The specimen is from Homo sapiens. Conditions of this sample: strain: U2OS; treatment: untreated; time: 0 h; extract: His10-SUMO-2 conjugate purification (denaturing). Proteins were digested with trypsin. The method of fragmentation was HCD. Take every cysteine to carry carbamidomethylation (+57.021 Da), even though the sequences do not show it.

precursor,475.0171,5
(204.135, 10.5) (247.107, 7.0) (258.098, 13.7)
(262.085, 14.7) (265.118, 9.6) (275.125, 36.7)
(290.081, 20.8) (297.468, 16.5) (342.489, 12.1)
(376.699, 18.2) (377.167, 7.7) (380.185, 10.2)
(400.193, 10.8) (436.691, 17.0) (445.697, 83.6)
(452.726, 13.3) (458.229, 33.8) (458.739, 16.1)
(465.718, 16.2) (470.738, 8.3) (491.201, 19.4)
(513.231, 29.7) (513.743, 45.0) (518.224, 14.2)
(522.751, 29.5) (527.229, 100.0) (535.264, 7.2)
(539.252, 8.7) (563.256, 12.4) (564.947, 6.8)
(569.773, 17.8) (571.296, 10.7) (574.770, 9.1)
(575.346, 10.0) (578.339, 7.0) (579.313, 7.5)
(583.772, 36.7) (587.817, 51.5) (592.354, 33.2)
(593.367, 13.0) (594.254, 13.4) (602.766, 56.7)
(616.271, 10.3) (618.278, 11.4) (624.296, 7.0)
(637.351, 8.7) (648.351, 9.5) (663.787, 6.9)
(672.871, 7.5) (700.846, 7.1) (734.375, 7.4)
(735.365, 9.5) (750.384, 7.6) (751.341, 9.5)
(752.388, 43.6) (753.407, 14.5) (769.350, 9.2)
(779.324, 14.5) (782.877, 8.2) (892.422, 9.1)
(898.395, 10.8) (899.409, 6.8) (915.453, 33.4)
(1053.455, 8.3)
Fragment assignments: [(592.354, "y5"), (752.388, "y6"), (376.699, "y6++"), (915.453, "y7"), (458.229, "y7++"), (522.751, "y8++"), (602.766, "y9++"), (275.125, "b2"), (491.201, "b4"), (445.697, "b7++"), (297.468, "b7+++"), (1053.455, "b8"), (527.229, "b8++"), (583.772, "b9++"), (663.787, "b10++"), (735.365, "y6-NH3"), (513.743, "y8-H2O++"), (594.254, "y9-NH3++"), (436.691, "b7-H2O++"), (518.224, "b8-H2O++"), (574.770, "b9-H2O++"), (262.085, "int(CE-CO)"), (290.081, "int(CE)"), (400.193, "int(DQR)"), (563.256, "int(QRDY)")]
Possible identities:
#1 HHTDQRDYICEYCARAFK picked at isotope +1 (prob. 0.90)
Mods: only the fixed ones
Molecular formula: C101H148N32O31S2
Calculated monoisotopic mass: 2369.0430 Da
Cleavages seen: 9 of 17
Protein's organism: Homo sapiens
Measured neutral mass: 2370.049 Da (M+1 peak)